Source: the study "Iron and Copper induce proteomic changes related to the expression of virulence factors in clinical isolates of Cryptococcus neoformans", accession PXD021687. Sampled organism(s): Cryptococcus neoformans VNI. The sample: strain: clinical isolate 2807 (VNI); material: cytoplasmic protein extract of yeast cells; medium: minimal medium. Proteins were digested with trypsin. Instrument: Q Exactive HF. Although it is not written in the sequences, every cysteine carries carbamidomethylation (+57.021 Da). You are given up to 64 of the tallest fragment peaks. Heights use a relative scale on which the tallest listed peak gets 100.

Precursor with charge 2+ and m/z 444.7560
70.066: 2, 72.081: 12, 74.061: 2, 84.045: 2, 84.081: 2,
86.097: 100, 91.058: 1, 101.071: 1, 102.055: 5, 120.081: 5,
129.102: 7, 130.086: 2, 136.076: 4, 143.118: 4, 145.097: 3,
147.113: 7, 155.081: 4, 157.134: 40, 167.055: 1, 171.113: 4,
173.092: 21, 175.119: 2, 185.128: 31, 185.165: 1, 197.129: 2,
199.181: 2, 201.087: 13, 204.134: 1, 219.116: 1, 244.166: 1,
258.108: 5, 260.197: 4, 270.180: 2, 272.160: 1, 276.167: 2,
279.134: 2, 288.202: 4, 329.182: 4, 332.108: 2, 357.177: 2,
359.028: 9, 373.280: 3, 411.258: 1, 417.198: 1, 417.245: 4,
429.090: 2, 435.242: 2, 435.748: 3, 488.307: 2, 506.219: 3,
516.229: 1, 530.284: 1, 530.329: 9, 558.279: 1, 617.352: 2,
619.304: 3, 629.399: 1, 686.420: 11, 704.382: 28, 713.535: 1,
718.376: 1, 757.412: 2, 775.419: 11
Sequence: LASEDLIK
Conf.: very strong
Chemical formula: C39H69N9O14
Error: +1.2 ppm
Intensity explained: 62%
Protein match: proline--tRNA ligase (CNAG_04082, J9VGR3)
Residues: 116-123
Precursor neutral mass: 887.497 Da
Order taken from the database: none
Annotation:
70.066: 2 "unknown", 72.081: 12 "unknown", 74.061: 2 "unknown", 84.045: 2 "immonium E-H2O", 84.081: 2 "immonium K-NH3",
86.097: 100 "immonium L/I", 91.058: 1 "unknown", 101.071: 1 "unknown", 102.055: 5 "immonium E", 120.081: 5 "unknown",
129.102: 7 "y1-H2O+", 130.086: 2 "y1-NH3+", 136.076: 4 "unknown", 143.118: 4 "unknown", 145.097: 3 "unknown",
147.113: 7 "y1+", 155.081: 4 "unknown", 157.134: 40 "a2+", 167.055: 1 "unknown", 171.113: 4 "unknown",
173.092: 21 "unknown", 175.119: 2 "unknown", 185.128: 31 "b2+", 185.165: 1 "unknown", 197.129: 2 "unknown",
199.181: 2 "unknown", 201.087: 13 "unknown", 204.134: 1 "unknown", 219.116: 1 "unknown", 244.166: 1 "a3+",
258.108: 5 "unknown", 260.197: 4 "y2+", 270.180: 2 "unknown", 272.160: 1 "b3+", 276.167: 2 "unknown",
279.134: 2 "unknown", 288.202: 4 "unknown", 329.182: 4 "unknown", 332.108: 2 "internal SED", 357.177: 2 "unknown",
359.028: 9 "unknown", 373.280: 3 "y3+", 411.258: 1 "unknown", 417.198: 1 "unknown", 417.245: 4 "unknown",
429.090: 2 "unknown", 435.242: 2 "unknown", 435.748: 3 "p-H2O++", 488.307: 2 "y4+", 506.219: 3 "unknown",
516.229: 1 "b5+", 530.284: 1 "unknown", 530.329: 9 "unknown", 558.279: 1 "unknown", 617.352: 2 "y5+",
619.304: 3 "unknown", 629.399: 1 "unknown", 686.420: 11 "unknown", 704.382: 28 "y6+", 713.535: 1 "unknown",
718.376: 1 "unknown", 757.412: 2 "y7-H2O+", 775.419: 11 "y7+"
Another precursor seems to contribute: AEGVIEIR, charge 2, m/z 443.75; its peaks: y1+ 175.119, b2+ 201.087, b3+ 258.108, y2+ 288.202, b4+ 357.177, y3+ 417.245, y4+ 530.329, y5+ 629.399, y6+ 686.420